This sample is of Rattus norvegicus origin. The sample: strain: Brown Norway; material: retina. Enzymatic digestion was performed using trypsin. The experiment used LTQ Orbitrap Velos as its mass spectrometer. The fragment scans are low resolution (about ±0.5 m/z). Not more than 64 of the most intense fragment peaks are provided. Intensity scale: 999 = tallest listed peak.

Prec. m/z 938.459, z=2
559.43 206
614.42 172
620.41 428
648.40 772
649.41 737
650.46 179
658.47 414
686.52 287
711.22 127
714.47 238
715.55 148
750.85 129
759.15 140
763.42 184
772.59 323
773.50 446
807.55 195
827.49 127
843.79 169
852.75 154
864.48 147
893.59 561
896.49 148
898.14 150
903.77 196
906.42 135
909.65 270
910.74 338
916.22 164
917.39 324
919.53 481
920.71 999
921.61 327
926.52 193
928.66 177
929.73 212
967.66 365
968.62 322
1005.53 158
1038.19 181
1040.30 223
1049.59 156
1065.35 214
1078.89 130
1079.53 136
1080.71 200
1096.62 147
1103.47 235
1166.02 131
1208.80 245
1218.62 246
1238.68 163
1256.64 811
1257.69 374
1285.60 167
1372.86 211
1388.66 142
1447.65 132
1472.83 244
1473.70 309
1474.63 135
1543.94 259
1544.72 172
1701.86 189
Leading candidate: GFKATDC[Carbamidomethyl]EGHDVASLLR (near certain, 99%)
Monoisotopic mass: 1874.8945 Da
Backbone bonds with an ion: 11 of 16
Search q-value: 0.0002
Taxon: Rattus norvegicus
Fragment matches:
559.43 206 y5
614.42 172 unknown
620.41 428 b6
648.40 772 unknown
649.41 737 unknown
650.46 179 unknown
658.47 414 y6
686.52 287 unknown
711.22 127 unknown
714.47 238 unknown
715.55 148 unknown
750.85 129 unknown
759.15 140 unknown
763.42 184 b7-17
772.59 323 y14^2+
773.50 446 y7
807.55 195 unknown
827.49 127 unknown
843.79 169 unknown
852.75 154 unknown
864.48 147 unknown
893.59 561 unknown
896.49 148 unknown
898.14 150 unknown
903.77 196 unknown
906.42 135 unknown
909.65 270 b8
910.74 338 y8
916.22 164 unknown
917.39 324 unknown
919.53 481 unknown
920.71 999 unknown
921.61 327 unknown
926.52 193 unknown
928.66 177 unknown
929.73 212 precursor-18^2+
967.66 365 y9
968.62 322 unknown
1005.53 158 unknown
1038.19 181 unknown
1040.30 223 unknown
1049.59 156 unknown
1065.35 214 unknown
1078.89 130 unknown
1079.53 136 unknown
1080.71 200 unknown
1096.62 147 y10
1103.47 235 b10
1166.02 131 unknown
1208.80 245 unknown
1218.62 246 b11
1238.68 163 y11-18
1256.64 811 y11
1257.69 374 y11 isotope
1285.60 167 unknown
1372.86 211 unknown
1388.66 142 b13
1447.65 132 unknown
1472.83 244 y13
1473.70 309 unknown
1474.63 135 unknown
1543.94 259 y14
1544.72 172 unknown
1701.86 189 b16